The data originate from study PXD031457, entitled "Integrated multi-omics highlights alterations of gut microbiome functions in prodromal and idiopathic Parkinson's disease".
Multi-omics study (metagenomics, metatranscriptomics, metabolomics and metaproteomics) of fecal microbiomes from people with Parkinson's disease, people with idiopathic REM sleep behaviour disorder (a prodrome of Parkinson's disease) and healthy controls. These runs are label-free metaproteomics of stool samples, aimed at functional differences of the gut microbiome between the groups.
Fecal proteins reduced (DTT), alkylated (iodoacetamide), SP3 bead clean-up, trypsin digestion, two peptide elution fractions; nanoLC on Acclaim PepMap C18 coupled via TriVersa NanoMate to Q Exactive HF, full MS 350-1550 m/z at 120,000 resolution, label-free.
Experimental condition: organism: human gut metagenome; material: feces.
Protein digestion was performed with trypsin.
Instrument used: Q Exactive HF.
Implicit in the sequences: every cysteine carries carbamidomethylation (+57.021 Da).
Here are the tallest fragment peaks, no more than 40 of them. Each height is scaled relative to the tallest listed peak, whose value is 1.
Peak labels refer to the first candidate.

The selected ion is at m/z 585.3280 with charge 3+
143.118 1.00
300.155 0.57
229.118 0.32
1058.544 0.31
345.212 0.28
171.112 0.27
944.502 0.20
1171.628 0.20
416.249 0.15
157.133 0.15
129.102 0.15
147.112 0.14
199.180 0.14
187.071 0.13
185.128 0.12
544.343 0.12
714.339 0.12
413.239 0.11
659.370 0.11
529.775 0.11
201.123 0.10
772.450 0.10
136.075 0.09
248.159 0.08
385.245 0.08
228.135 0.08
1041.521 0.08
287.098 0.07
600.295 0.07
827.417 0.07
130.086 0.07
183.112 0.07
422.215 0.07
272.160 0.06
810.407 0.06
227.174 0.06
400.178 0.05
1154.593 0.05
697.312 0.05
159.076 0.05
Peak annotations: 129.102 y1-H2O | 130.086 y1-NH3 | 143.118 a2 | 147.112 y1 | 157.133 int. AI-CO | 159.076 int. DA-CO | 171.112 b2 | 185.128 int. AI | 187.071 int. DA | 199.180 int. II-CO | 201.123 int. ID-CO | 227.174 int. II | 228.135 int. LN | 229.118 int. ID | 248.159 y2 | 287.098 int. NGD | 300.155 int. IDA | 345.212 y3 | 400.178 int. LNGD | 413.239 int. IIDA | 416.249 y4 | 529.775 y10 2+ | 544.343 y5 | 659.370 y6 | 772.450 y7 | 944.502 y9 | 1041.521 y10-NH3 | 1058.544 y10 | 1154.593 y11-NH3 | 1171.628 y11
Suggested sequence: GIIDAILNGDIDKAPTK
Probability correct: 0.99
Modified residues: none | Theoretical neutral mass: 1752.9622 Da | Precursor mass error: +0.0 ppm | Share of listed intensity explained: 88% | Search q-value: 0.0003 | Measured neutral mass: 1752.962 Da